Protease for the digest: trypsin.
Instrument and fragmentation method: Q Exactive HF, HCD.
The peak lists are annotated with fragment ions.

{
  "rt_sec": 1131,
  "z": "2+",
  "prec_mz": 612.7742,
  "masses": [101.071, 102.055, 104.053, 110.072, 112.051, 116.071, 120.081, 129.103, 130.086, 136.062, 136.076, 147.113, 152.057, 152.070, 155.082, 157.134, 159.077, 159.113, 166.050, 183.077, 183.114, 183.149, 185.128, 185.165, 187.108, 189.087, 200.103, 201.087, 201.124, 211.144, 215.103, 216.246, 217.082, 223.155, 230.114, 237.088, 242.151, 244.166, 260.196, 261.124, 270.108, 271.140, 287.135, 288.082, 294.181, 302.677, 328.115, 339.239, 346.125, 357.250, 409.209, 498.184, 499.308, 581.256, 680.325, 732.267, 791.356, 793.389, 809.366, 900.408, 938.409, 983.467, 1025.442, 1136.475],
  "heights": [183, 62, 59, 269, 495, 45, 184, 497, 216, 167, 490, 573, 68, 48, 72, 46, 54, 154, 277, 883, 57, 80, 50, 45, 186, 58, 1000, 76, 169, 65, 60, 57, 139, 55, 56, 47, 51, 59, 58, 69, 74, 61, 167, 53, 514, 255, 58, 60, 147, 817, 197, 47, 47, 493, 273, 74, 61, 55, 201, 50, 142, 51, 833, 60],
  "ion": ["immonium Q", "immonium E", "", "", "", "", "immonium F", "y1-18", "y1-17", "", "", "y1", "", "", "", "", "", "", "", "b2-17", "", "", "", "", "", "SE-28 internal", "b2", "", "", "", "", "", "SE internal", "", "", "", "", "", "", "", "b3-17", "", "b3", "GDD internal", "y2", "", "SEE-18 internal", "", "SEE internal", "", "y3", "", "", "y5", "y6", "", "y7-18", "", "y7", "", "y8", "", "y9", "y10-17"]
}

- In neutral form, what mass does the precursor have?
  First m/z − 1.00728, then × 2: 1223.534 Da.

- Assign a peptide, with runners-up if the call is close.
    AQSEEVGDDFK [0.99]

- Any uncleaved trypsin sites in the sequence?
  Zero.